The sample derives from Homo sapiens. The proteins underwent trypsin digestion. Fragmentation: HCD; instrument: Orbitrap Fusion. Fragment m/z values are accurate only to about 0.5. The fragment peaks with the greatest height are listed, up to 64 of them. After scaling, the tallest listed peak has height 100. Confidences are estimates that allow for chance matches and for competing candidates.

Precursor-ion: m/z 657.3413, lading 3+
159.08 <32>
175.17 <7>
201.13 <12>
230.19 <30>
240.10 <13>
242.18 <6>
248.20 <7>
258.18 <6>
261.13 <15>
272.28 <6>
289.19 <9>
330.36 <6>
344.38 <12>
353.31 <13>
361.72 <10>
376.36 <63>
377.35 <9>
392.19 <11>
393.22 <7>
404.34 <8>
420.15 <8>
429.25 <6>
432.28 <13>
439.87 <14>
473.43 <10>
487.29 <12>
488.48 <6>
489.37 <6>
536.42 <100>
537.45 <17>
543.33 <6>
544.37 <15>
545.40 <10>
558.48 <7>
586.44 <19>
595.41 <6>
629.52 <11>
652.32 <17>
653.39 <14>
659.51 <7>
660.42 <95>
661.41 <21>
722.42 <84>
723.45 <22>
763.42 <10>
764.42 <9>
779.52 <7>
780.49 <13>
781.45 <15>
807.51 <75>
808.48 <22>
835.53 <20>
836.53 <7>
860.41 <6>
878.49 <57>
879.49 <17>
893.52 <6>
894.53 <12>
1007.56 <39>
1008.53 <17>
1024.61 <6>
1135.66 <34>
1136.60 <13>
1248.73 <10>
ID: [+229.1629]-SDLDFAEQLWC[+57.0215]K[+229.1629]
Estimated probability: 0.99
Not ruled out: -
Modifications: a TMT 6/10/11-plex tag on the N-terminus, carbamidomethylation on C11 and a TMT 6/10/11-plex tag on K12; Elemental formula: C83[13C]8H138N18[15N]2O26S; Error: -0.0 ppm; Intensity explained: 68%; Bonds covered: 9 of 11; From protein: Protein zwilch homolog (ZWILCH, Q9H900); Taxon: Homo sapiens; Neutral mass: 1969.002 Da; Order not fixed by the main ion series: S1-D2, L3-D4
Fragment assignments:
- 376.36: y1
- 536.42: y2
- 722.42: y3
- 361.72: y3²⁺
- 835.53: y4
- 432.28: b2
- 660.42: b4
- 807.51: b5
- 878.49: b6
- 439.87: b6²⁺
- 1007.56: b7
- 1135.66: b8
- 1248.73: b9
- 289.19: a1
- 404.34: a2
- 779.52: a5
- 159.08: W immonium
- 377.35: y1 isotope
- 537.45: y2 isotope
- 661.41: b4 isotope
- 723.45: y3 isotope
- 808.48: b5 isotope
- 836.53: y4 isotope
- 879.49: b6 isotope
- 1008.53: b7 isotope
- 1136.60: b8 isotope